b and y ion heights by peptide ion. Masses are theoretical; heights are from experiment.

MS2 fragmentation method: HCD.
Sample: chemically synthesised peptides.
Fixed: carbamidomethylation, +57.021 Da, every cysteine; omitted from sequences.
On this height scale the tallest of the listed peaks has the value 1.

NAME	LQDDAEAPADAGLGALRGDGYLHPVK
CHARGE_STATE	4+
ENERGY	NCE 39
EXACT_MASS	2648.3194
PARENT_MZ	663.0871
#mz RA assignment
147.113 0.27 y1
242.150 0.18 b2
246.181 0.12 y2
343.234 1.00 y3
357.177 0.07 b3
472.204 0.06 b4
480.293 0.08 y4
543.241 0.07 b5
571.309 0.01 y10²⁺
593.377 0.01 y5
627.851 0.03 y11²⁺
636.343 0.04 y19³⁺
663.370 0.16 y12²⁺
672.284 0.10 b6
691.881 0.20 y13²⁺
743.321 0.12 b7
748.423 0.05 y14²⁺
776.933 0.16 y15²⁺
812.452 0.11 y16²⁺
813.462 0.08 y7
869.965 0.12 y17²⁺
905.484 0.10 y18²⁺
911.411 0.01 b9
954.010 0.06 y19²⁺
985.510 0.02 y9
989.529 0.01 y20²⁺
1026.438 0.01 b10
1254.695 0.01 y11

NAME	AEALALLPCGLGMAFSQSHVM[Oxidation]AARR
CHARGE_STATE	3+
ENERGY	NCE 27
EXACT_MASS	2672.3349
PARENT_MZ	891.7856
#mz RA assignment
175.119 0.02 y1
201.087 0.04 b2
272.124 0.14 b3
385.208 0.07 b4
456.245 0.12 b5
569.329 0.19 b6
682.413 0.07 b7
782.877 0.02 y14²⁺
867.930 0.02 y16²⁺
947.945 0.01 y17²⁺
996.472 1.00 y18²⁺
1053.014 0.22 y19²⁺
1109.556 0.17 y20²⁺
1136.550 0.01 b22²⁺
1145.074 0.15 y21²⁺
1158.580 0.01 y10
1201.616 0.01 y22²⁺
1237.135 0.02 y23²⁺

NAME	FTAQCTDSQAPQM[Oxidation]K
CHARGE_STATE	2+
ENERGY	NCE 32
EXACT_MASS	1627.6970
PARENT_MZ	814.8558
#mz RA assignment
147.113 0.05 y1
249.123 0.22 b2
294.148 0.19 y2
448.219 0.07 b4
519.260 1.00 y4
590.297 0.27 y5
805.387 0.14 y7
920.414 0.14 y8
1021.462 0.20 y9
1181.493 0.29 y10
1309.551 0.07 y11
1380.588 0.07 y12

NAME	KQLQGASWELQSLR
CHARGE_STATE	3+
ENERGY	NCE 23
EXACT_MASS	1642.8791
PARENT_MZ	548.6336
#mz RA assignment
175.119 0.18 y1
252.150 0.10 y4²⁺
288.203 0.11 y2
308.692 0.31 y5²⁺
357.201 0.06 b7²⁺
370.245 0.10 b3
373.214 0.09 y6²⁺
375.235 0.62 y3
450.240 0.11 b8²⁺
466.253 0.29 y7²⁺
498.303 0.11 b4
503.294 1.00 y4
509.769 0.08 y8²⁺
514.762 0.42 b9²⁺
555.325 0.10 b5
571.304 0.18 b10²⁺
616.378 0.98 y5
626.362 0.32 b6
635.333 0.10 b11²⁺
637.828 0.07 y11²⁺
713.394 0.38 b7
745.420 0.54 y6
899.473 0.22 b8
931.500 0.06 y7
1018.532 0.06 y8
1028.516 0.27 b9

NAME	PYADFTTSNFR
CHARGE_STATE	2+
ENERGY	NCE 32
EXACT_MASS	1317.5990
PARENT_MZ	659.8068
#mz RA assignment
175.119 0.04 y1
261.123 0.42 b2
322.187 0.03 y2
332.160 0.16 b3
436.230 0.02 y3
436.717 0.01 y7²⁺
447.187 0.20 b4
523.262 0.07 y4
594.256 0.03 b5
611.280 0.01 y10²⁺
624.310 0.17 y5
695.304 0.01 b6
725.358 0.33 y6
796.351 0.01 b7
872.426 0.49 y7
883.383 0.01 b8
987.453 0.48 y8
997.426 0.01 b9
1058.490 1.00 y9
1221.553 0.44 y10

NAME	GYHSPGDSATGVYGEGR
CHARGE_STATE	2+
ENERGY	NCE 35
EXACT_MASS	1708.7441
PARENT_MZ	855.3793
#mz RA assignment
175.119 0.14 y1
232.140 0.14 y2
358.151 0.57 b3
418.204 0.06 y4
445.183 0.35 b4
581.268 0.06 y5
633.291 0.05 y13²⁺
909.442 0.07 y9
996.474 0.25 y10
1168.523 0.11 y12
1265.576 1.00 y13
1352.608 0.35 y14

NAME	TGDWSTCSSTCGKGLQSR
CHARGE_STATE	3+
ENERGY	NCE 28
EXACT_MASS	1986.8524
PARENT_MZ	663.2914
#mz RA assignment
159.076 0.10 b2
175.119 0.02 y1
262.151 0.01 y2
274.103 0.22 b3
344.709 0.01 y6²⁺
390.210 0.01 y3
453.235 0.02 y8²⁺
460.183 0.07 b4
503.759 0.03 y9²⁺
547.275 0.04 y10²⁺
560.315 0.07 y5
590.791 0.12 y11²⁺
670.806 0.28 y12²⁺
721.330 0.46 y13²⁺
745.432 0.03 y7
764.846 1.00 y14²⁺
857.885 0.33 y15²⁺
905.462 0.04 y8
915.399 0.20 y16²⁺
943.910 0.10 y17²⁺
1006.510 0.01 y9
1093.542 0.02 y10
1180.574 0.02 y11

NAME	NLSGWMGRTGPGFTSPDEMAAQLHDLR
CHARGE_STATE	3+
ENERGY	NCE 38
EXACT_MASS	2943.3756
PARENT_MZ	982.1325
#mz RA assignment
175.119 0.42 y1
228.134 0.33 b2
270.648 0.03 y4²⁺
288.203 1.00 y2
315.166 0.04 b3
403.230 0.07 y3
540.289 0.14 y4
558.267 0.03 b5
653.373 0.17 y5
689.308 0.04 b6
781.432 0.10 y6
852.469 0.20 y7
902.430 0.06 b8
923.506 0.21 y8
1054.546 0.14 y9
1060.499 0.04 b10
1183.589 0.14 y10
1298.616 0.05 y11
1315.616 0.05 y24²⁺
1359.132 0.05 y25²⁺
1395.669 0.14 y12
1462.690 0.03 b14
1482.701 0.04 y13
1549.722 0.03 b15
1583.748 0.04 y14

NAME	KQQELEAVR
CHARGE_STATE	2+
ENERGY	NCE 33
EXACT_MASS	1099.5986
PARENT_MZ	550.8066
#mz RA assignment
175.119 0.23 y1
257.161 0.12 b2
274.187 0.05 y2
345.224 0.19 y3
385.219 0.05 b3
414.217 0.02 b7²⁺
474.267 0.18 y4
587.351 0.29 y5
716.394 0.40 y6
756.389 0.04 b6
827.426 0.28 b7
844.452 1.00 y7
926.494 0.03 b8
972.511 0.64 y8

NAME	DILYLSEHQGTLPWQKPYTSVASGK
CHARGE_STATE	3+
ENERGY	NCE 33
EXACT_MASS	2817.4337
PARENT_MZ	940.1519
#mz RA assignment
147.113 0.11 y1
204.134 0.16 y2
229.118 0.67 b2
291.166 0.26 y3
342.202 0.57 b3
362.203 0.20 y4
461.272 0.08 y5
505.266 0.18 b4
548.304 0.14 y6
618.350 0.08 b5
649.352 0.14 y7
676.354 0.08 y12²⁺
724.880 0.06 y13²⁺
812.415 0.09 y8
891.446 0.09 b15²⁺
909.468 1.00 y9
924.486 0.05 y17²⁺
971.483 0.08 b8
993.016 0.04 y18²⁺
1037.563 0.28 y10
1099.542 0.11 b9
1101.053 0.05 y20²⁺
1156.563 0.06 b10
1157.595 0.09 y21²⁺
1165.621 0.10 y11
1239.127 0.08 y22²⁺
1257.611 0.17 b11
1351.700 0.05 y12
1370.695 0.14 b12
1448.753 0.24 y13

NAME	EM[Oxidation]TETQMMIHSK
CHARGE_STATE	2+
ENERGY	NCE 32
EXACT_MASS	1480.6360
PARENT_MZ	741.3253
#mz RA assignment
147.113 0.15 y1
234.145 0.56 y2
277.085 0.33 b2
371.204 1.00 y3
378.133 0.09 b3
484.288 0.37 y4
488.241 0.08 y8²⁺
603.286 0.06 y10²⁺
615.328 0.34 y5
746.369 0.54 y6
874.427 0.35 y7
975.475 0.70 y8
1104.518 0.30 y9
1205.565 0.60 y10